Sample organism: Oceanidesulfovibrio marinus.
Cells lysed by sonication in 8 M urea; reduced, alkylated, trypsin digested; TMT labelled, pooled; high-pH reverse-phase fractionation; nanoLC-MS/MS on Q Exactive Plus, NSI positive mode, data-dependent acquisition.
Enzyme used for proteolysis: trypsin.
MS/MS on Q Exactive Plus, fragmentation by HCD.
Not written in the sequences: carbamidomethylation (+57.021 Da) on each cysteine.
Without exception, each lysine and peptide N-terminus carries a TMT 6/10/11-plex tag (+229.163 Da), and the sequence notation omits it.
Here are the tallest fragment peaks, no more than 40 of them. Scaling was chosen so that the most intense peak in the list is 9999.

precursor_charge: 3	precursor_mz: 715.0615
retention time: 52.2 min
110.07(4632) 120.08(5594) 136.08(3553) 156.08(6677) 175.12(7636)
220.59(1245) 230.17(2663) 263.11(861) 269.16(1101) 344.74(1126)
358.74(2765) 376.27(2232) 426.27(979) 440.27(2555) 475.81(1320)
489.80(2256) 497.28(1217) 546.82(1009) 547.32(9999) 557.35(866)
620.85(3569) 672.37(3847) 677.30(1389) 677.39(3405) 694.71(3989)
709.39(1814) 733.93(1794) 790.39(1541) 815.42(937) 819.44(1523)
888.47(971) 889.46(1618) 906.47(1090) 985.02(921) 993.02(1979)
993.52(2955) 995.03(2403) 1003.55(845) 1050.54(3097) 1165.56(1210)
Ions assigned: 120.08 [imm F], 136.08 [imm Y], 175.12 [y1], 230.17 [intact tag], 358.74 [b2++], 440.27 [b3++], 489.80 [b4++], 547.32 [b5++], 620.85 [b6++], 677.30 [y5], 677.39 [b7++], 709.39 [parent-NH3+++], 733.93 [b8++], 790.39 [y6], 985.02 [b12++], 1050.54 [y8], 1165.56 [y9]
Interpretation: KEYVDFLLNCIDR
How sure: 0.99
Modifications: only the fixed ones | Molecular formula: C91[13C]8H157N21[15N]2O27S | Intensity explained: 55% | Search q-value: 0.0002 | Taxon: Oceanidesulfovibrio marinus | Order not fixed by the main ion series: K1-E2, N9-D12